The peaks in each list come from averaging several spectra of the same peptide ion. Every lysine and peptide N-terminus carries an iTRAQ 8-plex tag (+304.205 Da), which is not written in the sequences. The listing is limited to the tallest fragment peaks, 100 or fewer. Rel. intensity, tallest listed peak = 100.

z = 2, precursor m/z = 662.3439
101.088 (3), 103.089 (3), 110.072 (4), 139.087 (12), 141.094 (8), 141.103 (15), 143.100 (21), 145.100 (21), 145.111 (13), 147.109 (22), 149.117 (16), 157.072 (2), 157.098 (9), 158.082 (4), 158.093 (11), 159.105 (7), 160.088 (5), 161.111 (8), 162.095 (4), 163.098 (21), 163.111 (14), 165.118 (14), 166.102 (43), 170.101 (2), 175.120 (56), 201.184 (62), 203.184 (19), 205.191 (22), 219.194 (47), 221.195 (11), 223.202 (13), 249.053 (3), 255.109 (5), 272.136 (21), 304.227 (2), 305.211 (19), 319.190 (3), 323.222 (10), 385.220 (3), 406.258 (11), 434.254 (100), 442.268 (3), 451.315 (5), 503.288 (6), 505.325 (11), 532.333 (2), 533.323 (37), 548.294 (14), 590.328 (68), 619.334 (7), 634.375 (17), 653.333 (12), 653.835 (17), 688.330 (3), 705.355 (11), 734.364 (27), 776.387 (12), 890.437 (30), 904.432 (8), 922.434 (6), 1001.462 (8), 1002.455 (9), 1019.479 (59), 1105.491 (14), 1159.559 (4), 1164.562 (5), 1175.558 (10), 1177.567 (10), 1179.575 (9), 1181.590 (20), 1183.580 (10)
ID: ENADSTLNR
Chance of being right: 0.99
Not ruled out: none in contention
Mods: only the fixed ones
Molecular formula: C46[13C]7H90N17[15N]O21
Calculated monoisotopic mass: 1322.6733 Da
Protein: Cell division protein FtsN (ftsN, P29131)
Position in protein: 295-303
Assignments: 158.093 (y1-NH3+); 175.120 (y1+); 272.136 (y2-NH3+); 305.211 (intact tag); 385.220 (y3-NH3+); 406.258 (a1+); 434.254 (b1+); 503.288 (y4+); 548.294 (b2+); 590.328 (y5+); 619.334 (b3+); 653.333 (prec-H2O++); 653.835 (prec-NH3++); 688.330 (y6-NH3+); 705.355 (y6+); 734.364 (b4+); 776.387 (y7+); 890.437 (y8+); 904.432 (b6-H2O+); 922.434 (b6+)

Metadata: Species of origin: Escherichia coli. These are HCD spectra.